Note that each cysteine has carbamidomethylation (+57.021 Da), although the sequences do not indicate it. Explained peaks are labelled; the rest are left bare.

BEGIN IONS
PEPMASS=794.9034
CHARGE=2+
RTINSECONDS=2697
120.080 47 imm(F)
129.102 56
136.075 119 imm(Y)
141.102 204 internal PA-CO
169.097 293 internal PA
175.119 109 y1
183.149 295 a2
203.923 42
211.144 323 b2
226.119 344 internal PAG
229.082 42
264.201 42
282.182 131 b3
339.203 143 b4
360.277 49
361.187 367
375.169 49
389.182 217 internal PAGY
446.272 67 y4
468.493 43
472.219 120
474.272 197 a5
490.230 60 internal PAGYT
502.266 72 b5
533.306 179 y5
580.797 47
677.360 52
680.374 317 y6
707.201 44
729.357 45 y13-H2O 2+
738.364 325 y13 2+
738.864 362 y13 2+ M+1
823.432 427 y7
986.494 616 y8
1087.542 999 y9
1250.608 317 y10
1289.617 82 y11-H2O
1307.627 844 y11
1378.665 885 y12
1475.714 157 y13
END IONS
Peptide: LPAGYTYE[Methyl]FSGLTR
How sure: probable
Modifications: methylation on E8
Elemental formula: C74H109N17O22
Precursor neutral mass: 1587.792 Da
Order not shown by the fragments: G11-T13

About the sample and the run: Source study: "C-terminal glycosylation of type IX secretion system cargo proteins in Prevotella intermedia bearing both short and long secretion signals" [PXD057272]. Sample organism: Prevotella intermedia ATCC 25611 = DSM 20706. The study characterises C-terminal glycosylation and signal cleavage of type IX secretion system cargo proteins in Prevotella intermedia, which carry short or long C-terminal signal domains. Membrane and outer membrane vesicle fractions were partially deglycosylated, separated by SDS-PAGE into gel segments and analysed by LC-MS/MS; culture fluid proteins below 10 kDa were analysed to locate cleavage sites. Sample details: strain: ATCC 25611; medium: brain-heart infusion and tryptic soy broth with hemin, vitamin K and cysteine; time: 24 h growth. For digestion, trypsin was used. The mass spectrometer was Orbitrap Fusion Lumos.